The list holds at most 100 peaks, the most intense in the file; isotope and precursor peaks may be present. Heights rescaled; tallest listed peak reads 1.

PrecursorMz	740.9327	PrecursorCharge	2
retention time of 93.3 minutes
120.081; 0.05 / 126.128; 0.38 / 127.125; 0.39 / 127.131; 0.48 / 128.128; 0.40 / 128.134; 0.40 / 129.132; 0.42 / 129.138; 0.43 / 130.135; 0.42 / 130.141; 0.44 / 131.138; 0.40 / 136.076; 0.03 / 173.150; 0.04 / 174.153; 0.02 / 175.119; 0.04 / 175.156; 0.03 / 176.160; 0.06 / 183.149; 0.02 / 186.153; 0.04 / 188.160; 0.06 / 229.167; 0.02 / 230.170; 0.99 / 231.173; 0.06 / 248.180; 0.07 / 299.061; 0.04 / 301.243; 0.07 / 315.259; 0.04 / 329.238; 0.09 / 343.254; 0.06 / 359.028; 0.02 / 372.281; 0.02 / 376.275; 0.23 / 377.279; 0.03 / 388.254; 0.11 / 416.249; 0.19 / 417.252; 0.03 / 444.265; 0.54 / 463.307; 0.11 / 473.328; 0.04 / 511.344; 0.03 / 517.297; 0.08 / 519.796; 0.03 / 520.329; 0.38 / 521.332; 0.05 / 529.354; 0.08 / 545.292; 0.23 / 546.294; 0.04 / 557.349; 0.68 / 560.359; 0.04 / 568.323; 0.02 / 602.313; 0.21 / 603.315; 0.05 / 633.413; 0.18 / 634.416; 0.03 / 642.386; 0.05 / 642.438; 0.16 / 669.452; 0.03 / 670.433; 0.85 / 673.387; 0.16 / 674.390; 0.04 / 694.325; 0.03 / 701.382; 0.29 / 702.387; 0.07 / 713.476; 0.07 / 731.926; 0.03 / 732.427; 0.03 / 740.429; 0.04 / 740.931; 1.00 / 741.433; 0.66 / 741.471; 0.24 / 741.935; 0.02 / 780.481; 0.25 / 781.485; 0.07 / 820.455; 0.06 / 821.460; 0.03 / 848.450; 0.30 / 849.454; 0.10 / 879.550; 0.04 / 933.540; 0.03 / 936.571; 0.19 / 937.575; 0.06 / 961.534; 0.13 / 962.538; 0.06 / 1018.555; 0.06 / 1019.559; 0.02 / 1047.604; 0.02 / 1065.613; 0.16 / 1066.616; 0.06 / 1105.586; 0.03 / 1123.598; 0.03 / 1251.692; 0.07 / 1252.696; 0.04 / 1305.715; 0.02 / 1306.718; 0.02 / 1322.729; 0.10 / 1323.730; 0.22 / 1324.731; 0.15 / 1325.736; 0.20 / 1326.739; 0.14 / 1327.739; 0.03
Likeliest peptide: [TMT6plex]-WEGVFIGSK[TMT6plex] 99%
Modifications: a TMT 6/10/11-plex tag on the N-terminus and a TMT 6/10/11-plex tag on K9
Monoisotopic mass: 1479.8491 Da
Precursor mass error: +1.1 ppm
Intensity explained: 70%
Bond coverage: 8 of 8
From protein: Protein crumbs (crb, P10040)
Measured neutral mass: 1479.851 Da
Fragment annotation: 740.93 is precursor++, 230.17 is tag ion, 741.43 is precursor++ isotope, 127.13 is tag reporter, 130.14 is tag reporter, 129.14 is tag reporter, 130.14 is tag reporter, 129.13 is tag reporter, 128.13 is tag reporter, 131.14 is tag reporter, 128.13 is tag reporter, 127.13 is tag reporter, 520.33 is y3, 126.13 is tag reporter, 848.45 is b5, 701.38 is b4, 780.48 is y5, 376.28 is y1, 545.29 is b2, 602.31 is b3, 416.25 is b1, 936.57 is y7, 633.41 is y4, 673.39 is a4, 1065.61 is y8, 961.53 is b6, 388.25 is a1, 463.31 is y2, 849.45 is b5 isotope, 517.30 is a2, 781.49 is y5 isotope, 702.39 is b4 isotope, 937.58 is y7 isotope, 820.46 is a5, 1066.62 is y8 isotope, 962.54 is b6 isotope, 1018.56 is b7, 231.17 is tag ion isotope, 521.33 is y3 isotope, 120.08 is Imm-F, 603.32 is b3 isotope, 879.55 is y6, 546.29 is b2 isotope, 674.39 is a4 isotope, 731.93 is precursor-H2O++, 1105.59 is b8, 933.54 is a6, 634.42 is y4 isotope, 417.25 is GVFI internal, 377.28 is y1 isotope, 732.43 is precursor-H2O++ isotope, 821.46 is a5 isotope, 1047.60 is y8-H2O, 1019.56 is b7 isotope, 741.94 is precursor++ 2nd isotope

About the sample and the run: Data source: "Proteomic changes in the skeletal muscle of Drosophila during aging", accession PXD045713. The sample was taken from Drosophila melanogaster. The peptides come from proteins digested with trypsin. The measurements used Orbitrap Fusion as the mass spectrometer and HCD for fragmentation.